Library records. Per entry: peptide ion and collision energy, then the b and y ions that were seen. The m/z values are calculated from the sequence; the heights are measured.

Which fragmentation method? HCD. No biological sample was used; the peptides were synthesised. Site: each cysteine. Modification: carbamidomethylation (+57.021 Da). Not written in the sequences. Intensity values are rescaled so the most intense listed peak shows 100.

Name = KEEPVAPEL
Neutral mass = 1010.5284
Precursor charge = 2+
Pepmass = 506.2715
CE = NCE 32
|| Mass || Relative intensity [%] || Ion ||
|| 132.102 || 27 || y1 ||
|| 258.145 || 6 || b2 ||
|| 261.145 || 6 || y2 ||
|| 327.676 || 2 || b6++ ||
|| 358.197 || 74 || y3 ||
|| 376.203 || 1 || b7++ ||
|| 387.187 || 16 || b3 ||
|| 429.234 || 10 || y4 ||
|| 440.724 || 1 || b8++ ||
|| 484.240 || 6 || b4 ||
|| 583.309 || 19 || b5 ||
|| 625.356 || 2 || y6 ||
|| 654.346 || 100 || b6 ||
|| 751.398 || 3 || b7 ||
|| 880.441 || 27 || b8 ||

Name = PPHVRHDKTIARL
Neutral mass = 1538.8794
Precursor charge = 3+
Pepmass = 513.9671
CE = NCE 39
|| Mass || Relative intensity [%] || Ion ||
|| 195.113 || 12 || b2 ||
|| 359.240 || 14 || y3 ||
|| 420.217 || 12 || b7++ ||
|| 472.324 || 15 || y4 ||
|| 555.331 || 9 || y9++ ||
|| 573.372 || 27 || y5 ||
|| 604.865 || 51 || y10++ ||
|| 673.394 || 69 || y11++ ||
|| 701.467 || 39 || y6 ||
|| 704.900 || 5 || b12++ ||
|| 721.921 || 100 || y12++ ||
|| 816.494 || 9 || y7 ||
|| 953.553 || 10 || y8 ||

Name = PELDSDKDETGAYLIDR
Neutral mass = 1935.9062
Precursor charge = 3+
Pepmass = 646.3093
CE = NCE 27
|| Mass || Relative intensity [%] || Ion ||
|| 175.119 || 18 || y1 ||
|| 227.103 || 68 || b2 ||
|| 290.146 || 9 || y2 ||
|| 340.187 || 20 || b3 ||
|| 340.192 || 20 || y5++ ||
|| 403.230 || 27 || y3 ||
|| 450.701 || 12 || b8++ ||
|| 454.745 || 4 || y8++ ||
|| 455.214 || 16 || b4 ||
|| 515.222 || 16 || b9++ ||
|| 516.314 || 38 || y4 ||
|| 542.246 || 4 || b5 ||
|| 565.746 || 17 || b10++ ||
|| 594.257 || 6 || b11++ ||
|| 629.775 || 22 || b12++ ||
|| 640.828 || 9 || y11++ ||
|| 657.273 || 9 || b6 ||
|| 679.377 || 48 || y5 ||
|| 711.307 || 12 || b13++ ||
|| 741.857 || 19 || y13++ ||
|| 750.414 || 16 || y6 ||
|| 785.368 || 6 || b7 ||
|| 799.371 || 37 || y14++ ||
|| 807.436 || 42 || y7 ||
|| 824.391 || 5 || b15++ ||
|| 855.913 || 100 || y15++ ||
|| 908.484 || 24 || y8 ||
|| 920.434 || 41 || y16++ ||
|| 1029.437 || 6 || b9 ||
|| 1037.526 || 8 || y9 ||
|| 1152.553 || 13 || y10 ||
|| 1258.543 || 6 || b12 ||

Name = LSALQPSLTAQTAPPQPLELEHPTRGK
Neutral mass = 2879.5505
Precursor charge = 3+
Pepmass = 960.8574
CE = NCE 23
|| Mass || Relative intensity [%] || Ion ||
|| 147.113 || 3 || y1 ||
|| 201.123 || 5 || b2 ||
|| 272.160 || 16 || b3 ||
|| 385.245 || 17 || b4 ||
|| 513.303 || 27 || b5 ||
|| 558.336 || 5 || y5 ||
|| 638.854 || 9 || y11++ ||
|| 695.395 || 5 || y6 ||
|| 799.936 || 30 || y14++ ||
|| 835.455 || 4 || y15++ ||
|| 937.521 || 3 || y8 ||
|| 985.526 || 6 || y18++ ||
|| 1036.050 || 6 || y19++ ||
|| 1136.108 || 5 || y21++ ||
|| 1184.635 || 100 || y22++ ||
|| 1248.664 || 14 || y23++ ||
|| 1598.865 || 11 || y14 ||

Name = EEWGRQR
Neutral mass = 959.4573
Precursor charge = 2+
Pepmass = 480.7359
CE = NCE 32
|| Mass || Relative intensity [%] || Ion ||
|| 175.119 || 67 || y1 ||
|| 259.092 || 14 || b2 ||
|| 303.178 || 18 || y2 ||
|| 351.693 || 100 || y5++ ||
|| 416.215 || 50 || y6++ ||
|| 786.353 || 7 || b6 ||